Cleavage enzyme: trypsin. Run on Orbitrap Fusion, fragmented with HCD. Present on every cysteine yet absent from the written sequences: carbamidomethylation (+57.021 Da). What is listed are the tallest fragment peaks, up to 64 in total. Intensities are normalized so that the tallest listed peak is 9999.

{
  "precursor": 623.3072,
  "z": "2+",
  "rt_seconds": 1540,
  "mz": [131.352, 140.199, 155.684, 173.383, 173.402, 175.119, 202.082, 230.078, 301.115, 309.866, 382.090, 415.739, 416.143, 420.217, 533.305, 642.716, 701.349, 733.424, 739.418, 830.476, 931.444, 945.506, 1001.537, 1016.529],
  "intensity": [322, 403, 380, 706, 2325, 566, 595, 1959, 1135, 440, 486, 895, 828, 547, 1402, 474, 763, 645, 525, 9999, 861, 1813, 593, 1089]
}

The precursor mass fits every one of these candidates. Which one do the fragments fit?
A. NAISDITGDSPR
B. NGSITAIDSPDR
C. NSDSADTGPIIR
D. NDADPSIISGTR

NDADPSIISGTR, option D.

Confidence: secure, 99%
Interpreted peaks: 175.119 y1; 420.217 y4; 533.305 y5; 733.424 y7; 830.476 y8; 415.739 y8++; 945.506 y9; 1016.529 y10; 230.078 b2; 301.115 b3; 416.143 b4; 202.082 a2